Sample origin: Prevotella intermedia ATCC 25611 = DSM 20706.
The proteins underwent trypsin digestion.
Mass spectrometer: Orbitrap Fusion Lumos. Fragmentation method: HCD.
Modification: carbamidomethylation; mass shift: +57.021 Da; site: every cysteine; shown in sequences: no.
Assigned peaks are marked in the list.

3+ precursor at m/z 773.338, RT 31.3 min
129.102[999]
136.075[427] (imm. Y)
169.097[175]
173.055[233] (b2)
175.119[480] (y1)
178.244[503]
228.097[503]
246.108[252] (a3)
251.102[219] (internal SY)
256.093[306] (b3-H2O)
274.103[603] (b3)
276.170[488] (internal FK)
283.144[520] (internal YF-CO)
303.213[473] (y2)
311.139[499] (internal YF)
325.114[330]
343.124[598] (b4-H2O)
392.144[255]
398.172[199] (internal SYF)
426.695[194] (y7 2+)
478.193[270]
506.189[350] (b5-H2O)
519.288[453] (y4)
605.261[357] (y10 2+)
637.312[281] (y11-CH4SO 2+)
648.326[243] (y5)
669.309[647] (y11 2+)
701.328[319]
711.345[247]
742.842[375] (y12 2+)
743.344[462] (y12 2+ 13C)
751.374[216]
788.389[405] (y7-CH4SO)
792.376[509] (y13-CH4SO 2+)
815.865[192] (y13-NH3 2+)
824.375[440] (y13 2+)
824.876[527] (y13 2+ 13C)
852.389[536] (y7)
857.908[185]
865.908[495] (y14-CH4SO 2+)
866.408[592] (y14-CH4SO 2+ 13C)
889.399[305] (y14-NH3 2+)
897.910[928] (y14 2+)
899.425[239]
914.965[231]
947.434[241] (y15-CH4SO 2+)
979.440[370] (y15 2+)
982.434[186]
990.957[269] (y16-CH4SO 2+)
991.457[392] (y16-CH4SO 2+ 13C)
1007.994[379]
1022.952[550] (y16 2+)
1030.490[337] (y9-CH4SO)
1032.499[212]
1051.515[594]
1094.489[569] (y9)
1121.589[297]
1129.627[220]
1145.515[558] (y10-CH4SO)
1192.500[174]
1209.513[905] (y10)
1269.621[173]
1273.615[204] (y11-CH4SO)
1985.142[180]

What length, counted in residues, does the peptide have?
The peptide has 19 residues.

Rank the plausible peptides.
DGTSYFYFKN(deam)NQGM(ox)ESEKR
Assignment confidence: 90%
Other candidates: DGTSYFYFKNNQ(deam)GM(ox)ESEKR - 5%
The fragments leave the site open.

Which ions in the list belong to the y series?
y1, y2, y4, y5, y7, y9, y10, y11, y12, y13, y14, y15 and y16.

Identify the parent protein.
Lipoprotein (CLI71_10340, A0A2A6EDA9), residues 71 to 89 (other genes whose proteins hold it: 12).

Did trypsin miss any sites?
Cleavage was missed after K9 and K18, for a total of 2.

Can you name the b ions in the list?
b2 and b3.